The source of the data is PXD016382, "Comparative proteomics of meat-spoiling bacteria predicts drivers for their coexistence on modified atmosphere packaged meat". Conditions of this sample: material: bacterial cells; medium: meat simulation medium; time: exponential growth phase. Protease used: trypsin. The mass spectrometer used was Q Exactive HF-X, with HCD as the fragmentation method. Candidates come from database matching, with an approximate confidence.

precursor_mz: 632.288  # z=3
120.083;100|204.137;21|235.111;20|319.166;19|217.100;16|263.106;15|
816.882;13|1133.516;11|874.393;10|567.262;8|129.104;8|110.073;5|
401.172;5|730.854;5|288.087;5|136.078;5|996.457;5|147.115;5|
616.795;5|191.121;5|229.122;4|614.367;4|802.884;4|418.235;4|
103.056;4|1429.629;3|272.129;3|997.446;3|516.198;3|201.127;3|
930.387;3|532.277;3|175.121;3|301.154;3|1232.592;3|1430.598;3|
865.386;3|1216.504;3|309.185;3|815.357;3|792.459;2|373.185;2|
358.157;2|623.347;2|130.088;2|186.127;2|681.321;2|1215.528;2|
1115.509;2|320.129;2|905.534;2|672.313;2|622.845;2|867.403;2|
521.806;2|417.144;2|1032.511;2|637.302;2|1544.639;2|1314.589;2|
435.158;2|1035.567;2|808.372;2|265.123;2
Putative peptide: FDGDVEVHDGYFNVN[-17.0265]GK (prob. 50%); or FDGDVEVHDGYFN[-17.0265]VNGK (prob. 20%); or other (prob. 30%)
Observed mass: 1893.842 Da
Ions assigned (top candidate): 110.073 (immonium H), 120.083 (immonium F), 129.104 (y1-H2O+), 130.088 (y1-NH3+), 136.078 (immonium Y), 147.115 (y1+), 186.127 (y2-H2O+), 201.127 (internal VE-CO), 204.137 (y2+), 229.122 (internal VE), 235.111 (a2+), 263.106 (b2+), 272.129 (internal GDV), 288.087 (internal DGD), 301.154 (y3+), 320.129 (b3+), 401.172 (internal GDVE), 417.144 (b4-H2O+), 435.158 (b4+), 567.262 (y10++), 616.795 (y11++), 672.313 (y12-H2O++), 681.321 (y12++), 730.854 (y13++), 808.372 (y15-NH3++), 816.882 (y15++), 865.386 (y16-H2O++), 874.393 (y16++), 996.457 (y9+), 1115.509 (y10-H2O+), 1133.516 (y10+), 1216.504 (b11-H2O+), 1232.592 (y11+)